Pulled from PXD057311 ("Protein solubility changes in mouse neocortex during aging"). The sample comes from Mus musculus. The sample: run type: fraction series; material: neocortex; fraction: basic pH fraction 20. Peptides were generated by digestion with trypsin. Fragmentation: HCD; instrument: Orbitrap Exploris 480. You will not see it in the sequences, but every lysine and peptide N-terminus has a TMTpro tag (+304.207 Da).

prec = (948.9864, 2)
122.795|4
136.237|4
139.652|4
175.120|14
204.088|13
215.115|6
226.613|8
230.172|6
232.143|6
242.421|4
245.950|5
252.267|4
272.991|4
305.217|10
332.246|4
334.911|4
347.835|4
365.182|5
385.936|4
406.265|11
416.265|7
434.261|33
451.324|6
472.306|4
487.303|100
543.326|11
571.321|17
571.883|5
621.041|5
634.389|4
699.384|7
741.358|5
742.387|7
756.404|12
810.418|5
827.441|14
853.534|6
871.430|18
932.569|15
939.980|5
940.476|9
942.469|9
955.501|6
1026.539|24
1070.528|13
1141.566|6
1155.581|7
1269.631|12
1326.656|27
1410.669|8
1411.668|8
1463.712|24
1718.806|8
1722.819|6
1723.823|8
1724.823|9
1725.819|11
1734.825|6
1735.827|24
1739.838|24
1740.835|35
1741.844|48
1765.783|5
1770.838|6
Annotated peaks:
* 175.120 = y1
* 232.143 = y2
* 416.265 = y4
* 487.303 = y5
* 699.384 = y7
* 756.404 = y8
* 827.441 = y9
* 955.501 = y10
* 1026.539 = y11
* 1155.581 = y12
* 1269.631 = y13
* 1326.656 = y14
* 1463.712 = y15
* 434.261 = b1
* 571.321 = b2
* 742.387 = b4
* 871.430 = b5
* 942.469 = b6
* 1070.528 = b7
* 1141.566 = b8
* 1410.669 = b11
* 741.358 = b12++
* 215.115 = y2-NH3
* 810.418 = y9-NH3
* 406.265 = a1
* 543.326 = a2
* 939.980 = prec-H2O++
* 940.476 = prec-NH3++
* 305.217 = whole tag
* 1411.668 = b11 iso1
Peptide matches:
1. EHGNEAQAGPDAALGR (prob. 0.99)
Modifications: only the fixed ones
Formula: C72[13C]7H126N24[15N]2O28
Theoretical neutral mass: 1895.9410 Da
Mass error: +9.1 ppm
Source protein: 3'(2'),5'-bisphosphate nucleotidase 1 (Bpnt1, A0A1B0GRV0)
Protein positions: 167-182
Organism: Mus musculus